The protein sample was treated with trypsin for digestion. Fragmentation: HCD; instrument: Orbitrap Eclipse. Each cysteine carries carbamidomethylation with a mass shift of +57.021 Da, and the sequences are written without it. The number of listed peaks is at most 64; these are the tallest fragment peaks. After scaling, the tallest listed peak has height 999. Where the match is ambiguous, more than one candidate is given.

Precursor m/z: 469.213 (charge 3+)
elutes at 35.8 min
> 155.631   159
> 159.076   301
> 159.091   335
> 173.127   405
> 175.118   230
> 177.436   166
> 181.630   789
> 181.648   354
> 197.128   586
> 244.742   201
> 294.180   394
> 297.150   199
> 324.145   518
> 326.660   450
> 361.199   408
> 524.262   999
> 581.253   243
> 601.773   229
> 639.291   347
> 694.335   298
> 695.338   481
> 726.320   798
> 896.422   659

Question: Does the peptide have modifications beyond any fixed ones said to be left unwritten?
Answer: Modifications to report: none.

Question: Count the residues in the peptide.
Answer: Its length is 11 residues.

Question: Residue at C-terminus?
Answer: R = arginine.

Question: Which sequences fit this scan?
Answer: GEWHAVSDYWR, confident, 99%

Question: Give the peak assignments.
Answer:
a2 159.076
W immonium 159.091
y1 175.118
internal-WH 324.145
y2 361.199
y3 524.262
b5 581.253
y9-NH3 2+ 601.773
y4 639.291
y5 726.320
y7 896.422

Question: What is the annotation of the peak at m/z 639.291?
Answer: The signal at m/z 639.291 is annotated y4: the last 4 residues (DYWR), charge 1+.

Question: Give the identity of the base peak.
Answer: It is y3 at m/z 524.262: the last 3 residues (YWR), charge 1+.

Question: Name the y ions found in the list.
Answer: y1, y2, y3, y4, y5 and y7.